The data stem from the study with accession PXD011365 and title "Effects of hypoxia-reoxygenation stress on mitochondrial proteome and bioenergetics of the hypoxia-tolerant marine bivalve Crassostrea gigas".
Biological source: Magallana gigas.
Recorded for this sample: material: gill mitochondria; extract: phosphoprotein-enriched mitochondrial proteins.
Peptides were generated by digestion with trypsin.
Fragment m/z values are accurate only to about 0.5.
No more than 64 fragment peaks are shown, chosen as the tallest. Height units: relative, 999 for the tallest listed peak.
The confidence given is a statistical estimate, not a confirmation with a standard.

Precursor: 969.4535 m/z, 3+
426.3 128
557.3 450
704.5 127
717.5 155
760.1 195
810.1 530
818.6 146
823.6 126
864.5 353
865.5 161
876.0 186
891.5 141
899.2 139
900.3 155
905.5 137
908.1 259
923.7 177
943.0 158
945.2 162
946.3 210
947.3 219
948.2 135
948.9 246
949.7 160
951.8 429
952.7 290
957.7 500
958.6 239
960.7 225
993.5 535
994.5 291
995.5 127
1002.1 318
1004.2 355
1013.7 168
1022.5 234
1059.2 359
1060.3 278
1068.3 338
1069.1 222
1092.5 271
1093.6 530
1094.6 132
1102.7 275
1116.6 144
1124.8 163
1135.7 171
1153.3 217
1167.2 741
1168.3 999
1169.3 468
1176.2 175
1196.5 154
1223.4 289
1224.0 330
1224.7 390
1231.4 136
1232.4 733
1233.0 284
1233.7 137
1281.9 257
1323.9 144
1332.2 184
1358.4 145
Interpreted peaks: b4-H2O+ (426.3); y6+ (717.5); b15-H2O++ (760.1); y14++ (818.6); y7+ (864.5); y7+ iso1 (865.5); b8+ (900.3); b17++ (908.1); b18++ (957.7); y8+ (993.5); y8+ iso1 (994.5); y18++ (1004.2); y19++ (1068.3); y9+ (1092.5); y20++ (1124.8); b21++ (1153.3); y21++ (1168.3); y22++ (1232.4); y23++ (1281.9); y24++ (1332.2)
Suggested sequence: ENTVQSLQDAANHGADYVEFDVQLSR [99%]
Chemical formula: C123H188N36O46; Calculated monoisotopic mass: 2905.3478 Da; Precursor error: -3.2 ppm; Bond coverage: 13 of 25; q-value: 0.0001; Precursor neutral mass: 2905.339 Da